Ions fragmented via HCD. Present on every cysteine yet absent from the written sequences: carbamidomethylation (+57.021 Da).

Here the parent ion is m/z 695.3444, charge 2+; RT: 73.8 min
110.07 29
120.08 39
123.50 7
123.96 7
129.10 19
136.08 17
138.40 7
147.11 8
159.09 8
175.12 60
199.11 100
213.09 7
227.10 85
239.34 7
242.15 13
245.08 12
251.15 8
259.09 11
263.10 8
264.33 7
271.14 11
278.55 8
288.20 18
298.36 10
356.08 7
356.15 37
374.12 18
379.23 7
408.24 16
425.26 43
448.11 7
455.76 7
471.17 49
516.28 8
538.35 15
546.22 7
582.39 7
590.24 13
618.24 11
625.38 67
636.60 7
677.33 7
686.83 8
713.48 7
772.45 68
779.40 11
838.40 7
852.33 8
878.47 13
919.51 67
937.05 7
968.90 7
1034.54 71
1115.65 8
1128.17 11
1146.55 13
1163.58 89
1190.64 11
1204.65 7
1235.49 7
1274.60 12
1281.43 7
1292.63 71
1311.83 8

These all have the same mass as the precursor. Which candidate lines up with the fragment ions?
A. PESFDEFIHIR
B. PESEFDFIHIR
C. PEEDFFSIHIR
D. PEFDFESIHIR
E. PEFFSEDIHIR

C - PEEDFFSIHIR.

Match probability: 99%
Identified fragments: 199.11 (a2+) | 1163.58 (y9+) | 227.10 (b2+) | 1292.63 (y10+) | 1034.54 (y8+) | 772.45 (y6+) | 919.51 (y7+) | 625.38 (y5+) | 175.12 (y1+) | 471.17 (b4+) | 425.26 (y3+) | 120.08 (Imm-F) | 356.15 (b3+) | 110.07 (Imm-H) | 374.12 (int(EED)) | 288.20 (y2+) | 408.24 (y3-NH3+) | 538.35 (y4+) | 1146.55 (y9-NH3+) | 590.24 (a5+) | 245.08 (int(ED)) | 618.24 (b5+) | 259.09 (int(EE)) | 686.83 (prec-NH3++) | 263.10 (int(DF)) | 251.15 (int(IH))